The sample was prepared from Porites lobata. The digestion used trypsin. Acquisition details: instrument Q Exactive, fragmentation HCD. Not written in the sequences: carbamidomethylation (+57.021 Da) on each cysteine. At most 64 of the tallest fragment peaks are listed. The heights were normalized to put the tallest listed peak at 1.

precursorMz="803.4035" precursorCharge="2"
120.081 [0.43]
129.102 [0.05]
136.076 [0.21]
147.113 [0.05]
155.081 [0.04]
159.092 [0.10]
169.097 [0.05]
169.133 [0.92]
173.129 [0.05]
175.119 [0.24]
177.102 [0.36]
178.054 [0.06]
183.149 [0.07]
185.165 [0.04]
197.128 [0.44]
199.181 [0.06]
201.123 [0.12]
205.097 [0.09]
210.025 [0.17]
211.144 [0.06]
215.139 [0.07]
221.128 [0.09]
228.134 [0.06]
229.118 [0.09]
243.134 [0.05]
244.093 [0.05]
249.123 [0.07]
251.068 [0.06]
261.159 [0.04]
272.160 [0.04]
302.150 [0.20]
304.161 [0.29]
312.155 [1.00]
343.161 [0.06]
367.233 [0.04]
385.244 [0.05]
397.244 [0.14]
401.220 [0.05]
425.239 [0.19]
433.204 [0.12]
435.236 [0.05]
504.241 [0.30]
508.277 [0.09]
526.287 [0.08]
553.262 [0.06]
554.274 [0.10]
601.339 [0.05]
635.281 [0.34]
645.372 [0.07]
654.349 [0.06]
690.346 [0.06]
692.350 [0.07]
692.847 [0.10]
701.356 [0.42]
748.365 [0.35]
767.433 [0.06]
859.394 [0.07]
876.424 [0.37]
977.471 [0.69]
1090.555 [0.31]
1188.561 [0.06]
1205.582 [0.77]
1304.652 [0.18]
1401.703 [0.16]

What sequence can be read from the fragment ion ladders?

The neutral mass is 1604.792 Da for the 2+ precursor at m/z 803.4035.

y ladder (C-terminus first), start = water + proton (19.018):
y1 175.119: +156.101 = R
y2 304.161: +129.042 = E
y3 433.204: +129.043 = E
y4 504.241: +71.037 = A
y5 635.281: +131.040 = M
y6 748.365: +113.084 = L/I
y7 876.424: +128.059 = Q
y8 977.471: +101.047 = T
y9 1090.555: +113.084 = L/I
y10 1205.582: +115.027 = D
y11 1304.652: +99.070 = V
y12 1401.703: +97.051 = P
Beyond the last y ion, up to the whole peptide (MH+): 204.10 = a gap (could be F + G, in either order)

Beginning at a proton (1.007), read the b ions from the N-terminus:
b2 205.097: +204.090 = a gap (could be F + G, in either order)
b3 302.150: +97.053 = P
b4 401.220: +99.070 = V

These singly charged ions give only part of the sequence: [204.090]PVDLTQLMAEER. L is written for L/I.

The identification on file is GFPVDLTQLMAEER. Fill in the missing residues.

- GF: calculated 204.090, observed 204.090
The peptide's calculated mass is 1604.787 Da.

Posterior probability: 0.99
Assignments:
120.081 imm F
169.133 PV-CO internal
175.119 y1
177.102 a2
197.128 PV internal
201.123 DL-CO internal
205.097 b2
215.139 LT internal
229.118 DL internal
302.150 b3
304.161 y2
312.155 PVD internal
401.220 b4
425.239 PVDL internal
433.204 y3
504.241 y4
526.287 PVDLT internal
635.281 y5
654.349 PVDLTQ internal
692.350 y12-H2O²⁺
692.847 y12-NH3²⁺
701.356 y12²⁺
748.365 y6
859.394 y7-NH3
876.424 y7
977.471 y8
1090.555 y9
1188.561 y10-NH3
1205.582 y10
1304.652 y11
1401.703 y12